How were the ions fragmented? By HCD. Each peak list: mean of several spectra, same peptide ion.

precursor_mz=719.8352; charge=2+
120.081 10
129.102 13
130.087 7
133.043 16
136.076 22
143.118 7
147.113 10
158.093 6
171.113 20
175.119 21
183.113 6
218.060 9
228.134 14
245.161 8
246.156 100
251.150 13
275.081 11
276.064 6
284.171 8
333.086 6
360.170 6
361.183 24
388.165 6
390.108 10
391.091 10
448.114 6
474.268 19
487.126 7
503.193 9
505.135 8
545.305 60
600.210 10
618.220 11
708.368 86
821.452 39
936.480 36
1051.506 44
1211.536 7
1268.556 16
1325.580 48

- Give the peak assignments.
    133.043 immonium C(cam)
  136.076 immonium Y
  143.118 a2
  158.093 y1-NH3
  171.113 b2
  175.119 y1
  218.060 int(GC(+57.02))
  228.134 b3
  246.156 y2
  275.081 int(GGC(+57.02))
  276.064 int(C(+57.02)D)
  333.086 int(GC(+57.02)D)
  360.170 a4
  361.183 y3
  388.165 b4
  390.108 int(GGC(+57.02)D)
  391.091 int(C(+57.02)DD)
  448.114 int(GC(+57.02)DD)
  474.268 y4
  503.193 b5
  545.305 y5
  600.210 b6-H2O
  618.220 b6
  708.368 y6
  821.452 y7
  936.480 y8
  1051.506 y9
  1211.536 y10
  1268.556 y11
  1325.580 y12

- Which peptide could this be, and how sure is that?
  IGGC(+57.02)DDLYALDAR
Confidence: 0.99

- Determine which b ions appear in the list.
  b2, b3, b4, b5 and b6.